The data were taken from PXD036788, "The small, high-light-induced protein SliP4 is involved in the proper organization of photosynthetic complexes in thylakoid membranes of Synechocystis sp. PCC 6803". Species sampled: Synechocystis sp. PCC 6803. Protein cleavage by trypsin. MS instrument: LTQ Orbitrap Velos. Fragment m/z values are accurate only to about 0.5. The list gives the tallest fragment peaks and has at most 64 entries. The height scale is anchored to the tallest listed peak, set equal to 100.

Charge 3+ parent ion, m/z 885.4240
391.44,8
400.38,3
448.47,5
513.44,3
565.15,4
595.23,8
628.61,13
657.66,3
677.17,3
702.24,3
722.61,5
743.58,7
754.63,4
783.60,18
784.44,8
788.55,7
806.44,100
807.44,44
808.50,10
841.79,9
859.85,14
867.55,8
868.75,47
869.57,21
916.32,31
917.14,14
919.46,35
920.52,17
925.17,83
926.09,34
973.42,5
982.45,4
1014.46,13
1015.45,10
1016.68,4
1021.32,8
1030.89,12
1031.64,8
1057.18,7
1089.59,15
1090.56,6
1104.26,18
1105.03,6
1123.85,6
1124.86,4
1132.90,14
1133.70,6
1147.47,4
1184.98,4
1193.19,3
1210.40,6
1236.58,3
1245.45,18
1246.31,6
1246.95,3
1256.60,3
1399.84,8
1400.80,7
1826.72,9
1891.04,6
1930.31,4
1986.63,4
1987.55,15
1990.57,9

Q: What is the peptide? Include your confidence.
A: GNDQEAKDGVLQFYGLLPNFGPGAM[Oxidation] [strong]; GNDQEAKDGVLQFYGLLPNFGP[Oxidation]GAM [very weak]

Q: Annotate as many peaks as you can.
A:
391.44 → y4
448.47 → y5
595.23 → y6
628.61 → b12^2
702.24 → b13^2
743.58 → b7
783.60 → b14^2
806.44 → y8
807.44 → y8 isotope
859.85 → b16-H2O^2 or b16-NH3^2
868.75 → b16^2
916.32 → b17-H2O^2
919.46 → y9
920.52 → y9 isotope
925.17 → b17^2
973.42 → b18^2
1014.46 → b10
1015.45 → b10 isotope
1030.89 → b19^2
1089.59 → y11
1090.56 → y11 isotope
1104.26 → b20^2
1132.90 → b21^2
1184.98 → y22^2
1245.45 → b24^2
1399.84 → y13
1400.80 → y13 isotope

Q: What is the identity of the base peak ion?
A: The peak at m/z 806.44 is the ion y8, which here means the last 8 residues (PNFGPGAM), charge 1+.